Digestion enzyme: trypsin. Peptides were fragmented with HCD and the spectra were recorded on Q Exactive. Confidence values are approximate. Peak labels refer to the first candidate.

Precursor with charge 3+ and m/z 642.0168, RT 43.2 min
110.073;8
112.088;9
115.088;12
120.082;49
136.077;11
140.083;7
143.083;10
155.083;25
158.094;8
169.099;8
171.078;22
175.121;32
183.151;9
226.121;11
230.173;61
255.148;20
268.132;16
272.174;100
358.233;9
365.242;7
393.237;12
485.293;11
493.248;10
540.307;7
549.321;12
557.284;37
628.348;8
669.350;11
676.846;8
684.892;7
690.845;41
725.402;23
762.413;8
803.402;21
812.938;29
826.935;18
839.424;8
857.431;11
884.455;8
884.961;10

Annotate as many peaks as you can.
- y1, 175.121
- y2, 272.174
- y6, 628.348
- y7, 725.402
- b1, 393.237
- b2, 540.307
- b3, 669.350
- b5, 857.431
- b12²⁺, 762.413
- b13²⁺, 826.935
- y1-NH3, 158.094
- y2-NH3, 255.148
- b5-H2O, 839.424
- a1, 365.242
- internal PG, 155.083
- immonium R-NH3, 112.088
- immonium F, 120.082
- immonium Y, 136.077
- tag ion, 230.173

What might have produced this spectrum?
[+229.1629]-YFETSVSRPGLGEPR
Confidence: almost certain, 99%

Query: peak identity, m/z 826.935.
At m/z 826.935: b13²⁺, corresponding to the first 13 residues (YFETSVSRPGLGE), charge 2+.

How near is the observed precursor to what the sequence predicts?
+12.1 ppm, based on a calculated m/z of 642.0090.